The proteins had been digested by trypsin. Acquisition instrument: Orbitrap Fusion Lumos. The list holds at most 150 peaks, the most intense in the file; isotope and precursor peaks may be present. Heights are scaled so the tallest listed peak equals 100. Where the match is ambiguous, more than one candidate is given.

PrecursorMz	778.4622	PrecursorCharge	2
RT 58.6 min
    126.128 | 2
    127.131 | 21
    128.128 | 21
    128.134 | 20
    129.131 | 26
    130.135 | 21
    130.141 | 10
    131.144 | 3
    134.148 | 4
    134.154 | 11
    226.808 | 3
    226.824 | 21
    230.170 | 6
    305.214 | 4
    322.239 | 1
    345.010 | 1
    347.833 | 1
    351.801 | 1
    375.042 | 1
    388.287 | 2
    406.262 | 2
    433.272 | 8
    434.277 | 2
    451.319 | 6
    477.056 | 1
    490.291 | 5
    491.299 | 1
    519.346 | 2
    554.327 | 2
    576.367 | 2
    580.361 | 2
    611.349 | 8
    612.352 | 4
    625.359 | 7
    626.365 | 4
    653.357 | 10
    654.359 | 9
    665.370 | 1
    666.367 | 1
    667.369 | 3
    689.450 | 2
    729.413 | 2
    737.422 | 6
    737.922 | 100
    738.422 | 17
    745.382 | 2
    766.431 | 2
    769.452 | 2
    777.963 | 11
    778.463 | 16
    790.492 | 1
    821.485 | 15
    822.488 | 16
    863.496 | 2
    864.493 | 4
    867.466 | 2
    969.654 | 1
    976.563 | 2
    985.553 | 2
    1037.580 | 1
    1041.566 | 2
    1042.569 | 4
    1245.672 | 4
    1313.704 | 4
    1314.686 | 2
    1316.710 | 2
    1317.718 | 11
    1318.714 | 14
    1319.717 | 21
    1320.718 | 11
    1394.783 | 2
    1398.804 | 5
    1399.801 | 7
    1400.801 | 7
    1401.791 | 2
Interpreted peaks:
451.32 → y1
580.36 → y2
766.43 → y4
867.47 → y5
1037.58 → y7
406.26 → b1
519.35 → b2
576.37 → b3
689.45 → b4
790.49 → b5
976.56 → b7
769.45 → precursor-H2O++
778.46 → precursor++
305.21 → intact tag
126.13 → reporter ion
127.13 → reporter ion
128.13 → reporter ion
128.13 → reporter ion
129.13 → reporter ion
130.14 → reporter ion
130.14 → reporter ion
131.14 → reporter ion
134.15 → reporter ion
134.15 → reporter ion
Putative IDs:
- (tmtpro)-TLGLTGEEK(tmtpro)	fairly high, 90%
Elemental formula: C56[13C]14H120N12[15N]4O22 | Calculated mass: 1554.9114 Da | Precursor error: -1.0 ppm | Cleavages seen: 7 of 8 | Precursor neutral mass: 1554.910 Da